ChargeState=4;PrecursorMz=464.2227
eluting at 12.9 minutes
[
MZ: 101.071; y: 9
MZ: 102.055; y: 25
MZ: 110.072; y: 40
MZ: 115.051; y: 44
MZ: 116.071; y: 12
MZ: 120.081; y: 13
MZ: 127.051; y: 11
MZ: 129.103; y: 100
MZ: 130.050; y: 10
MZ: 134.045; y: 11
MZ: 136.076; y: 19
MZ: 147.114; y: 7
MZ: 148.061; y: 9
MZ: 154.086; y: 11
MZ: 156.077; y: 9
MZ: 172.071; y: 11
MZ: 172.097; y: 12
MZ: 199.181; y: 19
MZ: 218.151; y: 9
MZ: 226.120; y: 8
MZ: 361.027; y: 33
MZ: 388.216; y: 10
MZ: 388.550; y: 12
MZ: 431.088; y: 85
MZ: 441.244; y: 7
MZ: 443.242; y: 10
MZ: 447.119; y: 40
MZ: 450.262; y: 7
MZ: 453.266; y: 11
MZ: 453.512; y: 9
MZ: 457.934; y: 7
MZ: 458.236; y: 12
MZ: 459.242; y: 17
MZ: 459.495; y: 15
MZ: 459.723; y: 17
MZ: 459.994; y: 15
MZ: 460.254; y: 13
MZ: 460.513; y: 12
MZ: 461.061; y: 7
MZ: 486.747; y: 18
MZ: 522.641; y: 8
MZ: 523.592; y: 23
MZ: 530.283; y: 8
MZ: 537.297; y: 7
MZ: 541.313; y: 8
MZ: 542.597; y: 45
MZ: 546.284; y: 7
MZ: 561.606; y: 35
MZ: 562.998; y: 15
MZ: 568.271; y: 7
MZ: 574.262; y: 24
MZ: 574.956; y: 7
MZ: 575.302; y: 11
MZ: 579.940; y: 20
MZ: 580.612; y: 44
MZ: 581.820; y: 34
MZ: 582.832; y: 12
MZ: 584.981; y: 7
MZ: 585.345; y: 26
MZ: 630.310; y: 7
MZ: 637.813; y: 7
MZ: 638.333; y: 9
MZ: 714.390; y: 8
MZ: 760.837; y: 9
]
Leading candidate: GGGGGGGRYYGGGSEGGRAPK [0.99]
Modified residues: none; Chemical formula: C76H116N28O27; Theoretical neutral mass: 1852.8565 Da; Precursor mass error: +2.8 ppm; Intensity explained: 38%; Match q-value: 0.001; Species: Homo sapiens; Observed mass: 1852.862 Da; Residues whose order the peaks leave open: G6-Y10, G12-S14, G16-P20
Matched peaks:
[
MZ: 101.071; y: 9; id: n/a
MZ: 102.055; y: 25; id: Imm-E
MZ: 110.072; y: 40; id: n/a
MZ: 115.051; y: 44; id: b2
MZ: 116.071; y: 12; id: n/a
MZ: 120.081; y: 13; id: n/a
MZ: 127.051; y: 11; id: n/a
MZ: 129.103; y: 100; id: y1-H2O
MZ: 130.050; y: 10; id: n/a
MZ: 134.045; y: 11; id: n/a
MZ: 136.076; y: 19; id: Imm-Y
MZ: 147.114; y: 7; id: y1
MZ: 148.061; y: 9; id: n/a
MZ: 154.086; y: 11; id: n/a
MZ: 156.077; y: 9; id: n/a
MZ: 172.071; y: 11; id: b3
MZ: 172.097; y: 12; id: n/a
MZ: 199.181; y: 19; id: n/a
MZ: 218.151; y: 9; id: n/a
MZ: 226.120; y: 8; id: n/a
MZ: 361.027; y: 33; id: n/a
MZ: 388.216; y: 10; id: n/a
MZ: 388.550; y: 12; id: n/a
MZ: 431.088; y: 85; id: n/a
MZ: 441.244; y: 7; id: n/a
MZ: 443.242; y: 10; id: n/a
MZ: 447.119; y: 40; id: n/a
MZ: 450.262; y: 7; id: n/a
MZ: 453.266; y: 11; id: n/a
MZ: 453.512; y: 9; id: n/a
MZ: 457.934; y: 7; id: n/a
MZ: 458.236; y: 12; id: y10++
MZ: 459.242; y: 17; id: n/a
MZ: 459.495; y: 15; id: n/a
MZ: 459.723; y: 17; id: p-H2O++++
MZ: 459.994; y: 15; id: n/a
MZ: 460.254; y: 13; id: n/a
MZ: 460.513; y: 12; id: n/a
MZ: 461.061; y: 7; id: n/a
MZ: 486.747; y: 18; id: y11++
MZ: 522.641; y: 8; id: n/a
MZ: 523.592; y: 23; id: y16+++
MZ: 530.283; y: 8; id: n/a
MZ: 537.297; y: 7; id: n/a
MZ: 541.313; y: 8; id: n/a
MZ: 542.597; y: 45; id: y17+++
MZ: 546.284; y: 7; id: n/a
MZ: 561.606; y: 35; id: y18+++
MZ: 562.998; y: 15; id: n/a
MZ: 568.271; y: 7; id: n/a
MZ: 574.262; y: 24; id: n/a
MZ: 574.956; y: 7; id: n/a
MZ: 575.302; y: 11; id: n/a
MZ: 579.940; y: 20; id: n/a
MZ: 580.612; y: 44; id: y19+++
MZ: 581.820; y: 34; id: n/a
MZ: 582.832; y: 12; id: n/a
MZ: 584.981; y: 7; id: n/a
MZ: 585.345; y: 26; id: y6
MZ: 630.310; y: 7; id: n/a
MZ: 637.813; y: 7; id: n/a
MZ: 638.333; y: 9; id: n/a
MZ: 714.390; y: 8; id: y7
MZ: 760.837; y: 9; id: n/a
]

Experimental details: organism=Homo sapiens. The analysis was done without digesting the sample with a protease. Data were collected on Orbitrap Exploris 480.